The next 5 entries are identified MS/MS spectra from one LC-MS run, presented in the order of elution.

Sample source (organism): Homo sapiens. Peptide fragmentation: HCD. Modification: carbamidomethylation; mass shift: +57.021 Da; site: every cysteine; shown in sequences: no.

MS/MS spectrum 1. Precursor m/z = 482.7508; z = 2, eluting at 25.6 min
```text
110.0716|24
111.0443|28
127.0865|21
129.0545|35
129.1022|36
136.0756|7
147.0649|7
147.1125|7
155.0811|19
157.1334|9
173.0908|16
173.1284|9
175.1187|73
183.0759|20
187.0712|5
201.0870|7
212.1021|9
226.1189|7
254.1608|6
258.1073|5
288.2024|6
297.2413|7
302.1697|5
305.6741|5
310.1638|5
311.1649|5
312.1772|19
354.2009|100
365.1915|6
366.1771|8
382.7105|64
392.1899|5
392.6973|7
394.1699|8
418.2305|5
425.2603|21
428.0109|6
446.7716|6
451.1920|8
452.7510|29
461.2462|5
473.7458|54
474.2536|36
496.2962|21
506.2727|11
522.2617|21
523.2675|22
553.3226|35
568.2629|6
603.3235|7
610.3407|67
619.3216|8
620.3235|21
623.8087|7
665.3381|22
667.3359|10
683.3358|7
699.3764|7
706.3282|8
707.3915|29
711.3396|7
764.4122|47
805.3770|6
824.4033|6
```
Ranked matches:
#1 EAGPGGALHR 0.99
Error: -1.6 ppm
Bonds covered: 9 of 9
Measured neutral mass: 963.487 Da
Assignments: 110.07 (Imm-H) | 127.09 (internal GP-CO) | 155.08 (internal GP) | 173.09 (a2+) | 175.12 (y1+) | 183.08 (b2-H2O+) | 201.09 (b2+) | 212.10 (internal GPG) | 226.12 (internal AGP) | 258.11 (b3+) | 305.67 (y6++) | 312.18 (y2+) | 354.20 (y7++) | 382.71 (y8++) | 394.17 (b5-H2O+) | 418.23 (y9++) | 425.26 (y3+) | 451.19 (b6-H2O+) | 473.75 (precursor-H2O++) | 496.30 (y4+) | 553.32 (y5+) | 610.34 (y6+) | 707.39 (y7+) | 764.41 (y8+)

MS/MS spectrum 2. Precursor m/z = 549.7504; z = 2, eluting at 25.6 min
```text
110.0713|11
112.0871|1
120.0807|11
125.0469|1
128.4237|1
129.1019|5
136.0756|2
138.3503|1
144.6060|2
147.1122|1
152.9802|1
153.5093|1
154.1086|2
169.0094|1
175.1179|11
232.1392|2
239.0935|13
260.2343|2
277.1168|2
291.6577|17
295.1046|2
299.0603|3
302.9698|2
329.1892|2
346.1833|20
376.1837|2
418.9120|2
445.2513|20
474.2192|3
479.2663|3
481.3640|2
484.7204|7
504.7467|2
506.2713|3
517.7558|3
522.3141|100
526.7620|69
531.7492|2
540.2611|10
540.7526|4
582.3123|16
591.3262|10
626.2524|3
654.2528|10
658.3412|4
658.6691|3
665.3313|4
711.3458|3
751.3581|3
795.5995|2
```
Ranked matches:
#1 [Gln->pyro-Glu]-QEFEHVNGR 0.99
Error: -2.5 ppm
Bonds covered: 6 of 8
Measured neutral mass: 1097.486 Da
Assignments: 110.07 (Imm-H) | 112.09 (Imm-R-NH3) | 120.08 (Imm-F) | 175.12 (y1+) | 232.14 (y2+) | 291.66 (y5++) | 346.18 (y3+) | 445.25 (y4+) | 540.75 (precursor-H2O++) | 582.31 (y5+) | 626.25 (a5+) | 654.25 (b5+) | 711.35 (y6+)

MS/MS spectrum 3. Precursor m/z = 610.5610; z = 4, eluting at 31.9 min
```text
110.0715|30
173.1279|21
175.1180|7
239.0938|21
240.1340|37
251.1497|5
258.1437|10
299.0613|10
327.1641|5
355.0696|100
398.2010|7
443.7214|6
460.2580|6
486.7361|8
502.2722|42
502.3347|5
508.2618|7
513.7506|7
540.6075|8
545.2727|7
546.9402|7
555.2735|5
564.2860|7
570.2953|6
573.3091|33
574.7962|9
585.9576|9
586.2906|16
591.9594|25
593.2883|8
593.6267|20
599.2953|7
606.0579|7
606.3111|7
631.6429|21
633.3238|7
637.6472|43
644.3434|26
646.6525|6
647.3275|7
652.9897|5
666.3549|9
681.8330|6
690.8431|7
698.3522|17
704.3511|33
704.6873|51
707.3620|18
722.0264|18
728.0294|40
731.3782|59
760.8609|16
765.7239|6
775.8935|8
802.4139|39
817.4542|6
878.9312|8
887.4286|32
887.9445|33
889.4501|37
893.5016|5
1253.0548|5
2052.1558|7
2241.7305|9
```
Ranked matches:
#1 GSLASLHPRPGEGPGHSASAAGAQAR 0.99
Error: -0.6 ppm
Bonds covered: 14 of 25
Measured neutral mass: 2438.215 Da
Assignments: 110.07 (Imm-H) | 175.12 (y1+) | 240.13 (b3-H2O+) | 251.15 (internal LH) | 258.14 (b3+) | 398.20 (b5-H2O+) | 460.26 (b9++) | 502.27 (y5+) | 513.75 (y11++) | 573.31 (y6+) | 591.96 (y19+++) | 599.30 (b19+++) | 606.06 (precursor-H2O++++) | 606.31 (precursor-H2O++++ isotope) | 637.65 (y20+++) | 644.34 (y7+) | 646.65 (b21+++) | 666.35 (b7+) | 698.35 (b15-H2O++) | 704.35 (y22+++) | 704.69 (y22+++ isotope) | 707.36 (b15++) | 728.03 (y23+++) | 731.38 (y8+) | 760.86 (y17++) | 765.72 (y24+++) | 775.89 (b16++) | 802.41 (y9+) | 878.93 (y19-NH3++) | 887.43 (y19++) | 889.45 (y10+)

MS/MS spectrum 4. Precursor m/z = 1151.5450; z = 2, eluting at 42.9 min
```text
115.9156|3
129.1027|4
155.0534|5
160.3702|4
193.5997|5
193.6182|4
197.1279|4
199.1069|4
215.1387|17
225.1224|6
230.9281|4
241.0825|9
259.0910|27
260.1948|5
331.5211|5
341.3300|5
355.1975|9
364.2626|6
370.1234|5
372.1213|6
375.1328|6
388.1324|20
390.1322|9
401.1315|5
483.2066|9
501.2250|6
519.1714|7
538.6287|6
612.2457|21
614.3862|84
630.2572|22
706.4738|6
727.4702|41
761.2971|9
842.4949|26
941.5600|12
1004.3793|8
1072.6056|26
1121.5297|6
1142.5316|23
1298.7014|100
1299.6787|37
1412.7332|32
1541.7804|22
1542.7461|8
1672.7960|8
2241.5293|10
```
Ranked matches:
#1 EIEEEMENPEMVDLPEKLK 0.99
Error: -0.1 ppm
Bonds covered: 11 of 18
Measured neutral mass: 2301.075 Da
Assignments: 129.10 (y1-H2O+) | 215.14 (a2+) | 225.12 (b2-H2O+) | 241.08 (internal EE-H2O) | 259.09 (internal EE) | 260.19 (y2+) | 355.20 (internal PEK) | 370.12 (internal EEE-H2O) | 372.12 (internal EEM-H2O) | 375.13 (internal MEN) | 388.13 (internal EEE) | 390.13 (internal EEM) | 483.21 (b4-H2O+) | 501.23 (b4+) | 519.17 (internal EEEM) | 612.25 (b5-H2O+) | 614.39 (y5+) | 630.26 (b5+) | 727.47 (y6+) | 761.30 (b6+) | 842.49 (y7+) | 941.56 (y8+) | 1004.38 (b8+) | 1072.61 (y9+) | 1142.53 (precursor-H2O++) | 1298.70 (y11+) | 1412.73 (y12+) | 1541.78 (y13+) | 1672.80 (y14+)

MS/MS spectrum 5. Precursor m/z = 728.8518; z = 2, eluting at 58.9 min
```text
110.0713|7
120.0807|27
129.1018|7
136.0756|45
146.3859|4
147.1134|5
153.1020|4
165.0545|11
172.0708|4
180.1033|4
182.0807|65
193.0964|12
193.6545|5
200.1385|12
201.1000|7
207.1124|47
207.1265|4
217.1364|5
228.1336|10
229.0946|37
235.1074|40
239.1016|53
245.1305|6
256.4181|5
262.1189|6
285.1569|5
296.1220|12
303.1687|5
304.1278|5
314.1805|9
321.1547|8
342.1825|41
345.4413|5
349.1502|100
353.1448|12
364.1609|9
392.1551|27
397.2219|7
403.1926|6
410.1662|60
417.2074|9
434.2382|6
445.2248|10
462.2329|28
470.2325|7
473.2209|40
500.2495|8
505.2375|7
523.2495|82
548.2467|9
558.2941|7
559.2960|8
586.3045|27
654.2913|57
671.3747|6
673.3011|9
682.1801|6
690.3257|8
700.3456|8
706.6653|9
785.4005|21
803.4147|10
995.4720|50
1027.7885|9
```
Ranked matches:
#1 SFNLPMLMLGGGGY 0.99
Error: +0.0 ppm
Bonds covered: 11 of 13
Measured neutral mass: 1455.689 Da
Assignments: 120.08 (Imm-F) | 136.08 (Imm-Y) | 172.07 (internal GGG) | 182.08 (y1+) | 200.14 (internal NL-CO) | 207.11 (a2+) | 217.14 (internal ML-CO) | 228.13 (internal NL) | 229.09 (internal GGGG) | 235.11 (b2+) | 239.10 (y2+) | 245.13 (internal ML) | 262.12 (internal FN) | 285.16 (internal LGGG) | 296.12 (y3+) | 321.15 (a3+) | 342.18 (internal LPM) | 349.15 (b3+) | 353.14 (y4+) | 410.17 (y5+) | 434.24 (a4+) | 462.23 (b4+) | 473.22 (internal PMLM) | 523.25 (y6+) | 586.30 (internal PMLML) | 654.29 (y7+) | 673.30 (b6-NH3+) | 690.33 (b6+) | 785.40 (b7-H2O+) | 803.41 (b7+) | 995.47 (y10+)